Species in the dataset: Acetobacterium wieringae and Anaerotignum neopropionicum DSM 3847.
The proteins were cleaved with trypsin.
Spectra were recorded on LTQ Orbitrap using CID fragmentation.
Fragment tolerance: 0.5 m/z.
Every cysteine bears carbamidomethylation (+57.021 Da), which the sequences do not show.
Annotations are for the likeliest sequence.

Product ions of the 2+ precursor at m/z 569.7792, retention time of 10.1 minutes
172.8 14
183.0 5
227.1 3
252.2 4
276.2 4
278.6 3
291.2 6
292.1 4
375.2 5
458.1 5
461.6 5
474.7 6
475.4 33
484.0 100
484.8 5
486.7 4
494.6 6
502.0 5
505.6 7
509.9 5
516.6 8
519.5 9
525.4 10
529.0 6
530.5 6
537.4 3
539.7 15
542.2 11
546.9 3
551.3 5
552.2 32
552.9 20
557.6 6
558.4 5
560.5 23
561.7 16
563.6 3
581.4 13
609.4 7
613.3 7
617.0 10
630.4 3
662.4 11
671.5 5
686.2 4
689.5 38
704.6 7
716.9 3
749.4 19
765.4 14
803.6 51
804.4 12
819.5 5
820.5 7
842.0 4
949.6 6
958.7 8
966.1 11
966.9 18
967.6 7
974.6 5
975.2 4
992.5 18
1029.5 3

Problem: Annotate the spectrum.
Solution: 689.5 is y6, 803.6 is y7 +N, 484.0 is y8 2+ +Y, 519.5 is y9 2+ +A, 765.4 is b7, 992.5 is b9 +QV, 671.5 is y6-H2O, 949.6 is y8-NH3, 974.6 is b9-H2O, 804.4 is y7 13C

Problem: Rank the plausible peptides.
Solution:
1) TAYNNNSQVK (prob. 99%)

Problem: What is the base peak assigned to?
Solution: At m/z 484.0 the ion is y8 2+, which denotes the last 8 residues (YNNNSQVK), charge 2+.

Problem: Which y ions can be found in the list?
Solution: y6, y7, y8 and y9.